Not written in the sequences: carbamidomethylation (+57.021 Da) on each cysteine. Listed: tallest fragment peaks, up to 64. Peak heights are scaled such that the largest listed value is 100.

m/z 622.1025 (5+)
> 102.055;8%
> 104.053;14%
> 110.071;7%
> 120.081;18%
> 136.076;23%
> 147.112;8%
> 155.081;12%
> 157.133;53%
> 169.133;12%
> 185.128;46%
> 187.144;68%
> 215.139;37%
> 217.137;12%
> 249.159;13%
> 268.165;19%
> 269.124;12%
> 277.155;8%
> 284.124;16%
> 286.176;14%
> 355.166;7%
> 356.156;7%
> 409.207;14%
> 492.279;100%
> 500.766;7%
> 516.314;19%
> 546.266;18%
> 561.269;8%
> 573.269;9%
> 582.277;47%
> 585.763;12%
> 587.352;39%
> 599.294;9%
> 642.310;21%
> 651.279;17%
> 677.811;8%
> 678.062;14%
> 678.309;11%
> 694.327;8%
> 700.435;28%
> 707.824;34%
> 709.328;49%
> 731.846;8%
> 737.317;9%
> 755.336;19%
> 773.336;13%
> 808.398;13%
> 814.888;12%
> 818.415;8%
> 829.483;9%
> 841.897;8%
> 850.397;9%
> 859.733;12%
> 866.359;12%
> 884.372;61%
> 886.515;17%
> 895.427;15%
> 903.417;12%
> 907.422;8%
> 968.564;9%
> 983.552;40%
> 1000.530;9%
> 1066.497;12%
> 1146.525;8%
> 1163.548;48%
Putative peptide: LATLMSTEEGRPHFELMPGNSVYHFDK
Probability correct: 0.99
PTMs: none; Calculated mass: 3105.4688 Da; Cleavages seen: 12 of 26; Taxon: Homo sapiens; Stretches of unproven order: L1-A2, S6-M17, G19-N20, F25-D26
Explained peaks:
> 102.055;8% = imm(E)
> 104.053;14% = imm(M)
> 110.071;7% = imm(H)
> 120.081;18% = imm(F)
> 136.076;23% = imm(Y)
> 147.112;8% = y1
> 155.081;12% = n/a
> 157.133;53% = a2
> 169.133;12% = n/a
> 185.128;46% = b2
> 187.144;68% = n/a
> 215.139;37% = n/a
> 217.137;12% = n/a
> 249.159;13% = n/a
> 268.165;19% = b3-H2O
> 269.124;12% = internal-PGN
> 277.155;8% = n/a
> 284.124;16% = n/a
> 286.176;14% = b3
> 355.166;7% = y5++
> 356.156;7% = internal-PGNS
> 409.207;14% = y3
> 492.279;100% = n/a
> 500.766;7% = n/a
> 516.314;19% = n/a
> 546.266;18% = y4
> 561.269;8% = n/a
> 573.269;9% = y10-H2O++
> 582.277;47% = y10++
> 585.763;12% = n/a
> 587.352;39% = n/a
> 599.294;9% = n/a
> 642.310;21% = n/a
> 651.279;17% = n/a
> 677.811;8% = n/a
> 678.062;14% = n/a
> 678.309;11% = n/a
> 694.327;8% = n/a
> 700.435;28% = n/a
> 707.824;34% = n/a
> 709.328;49% = y5
> 731.846;8% = n/a
> 737.317;9% = n/a
> 755.336;19% = n/a
> 773.336;13% = n/a
> 808.398;13% = y6
> 814.888;12% = n/a
> 818.415;8% = n/a
> 829.483;9% = n/a
> 841.897;8% = b15-NH3++
> 850.397;9% = n/a
> 859.733;12% = y22+++
> 866.359;12% = n/a
> 884.372;61% = n/a
> 886.515;17% = n/a
> 895.427;15% = y7
> 903.417;12% = y23+++
> 907.422;8% = n/a
> 968.564;9% = n/a
> 983.552;40% = n/a
> 1000.530;9% = n/a
> 1066.497;12% = y9
> 1146.525;8% = y10-NH3
> 1163.548;48% = y10

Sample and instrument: Sample: Homo sapiens. Experimental condition: material: prostate tissue, FFPE radical prostatectomy; extract: whole cell protein extract, FASP digest; method: super-SILAC spike-in, SAX fractionation, Q Exactive. Proteolysis: trypsin. Fragmentation type: HCD.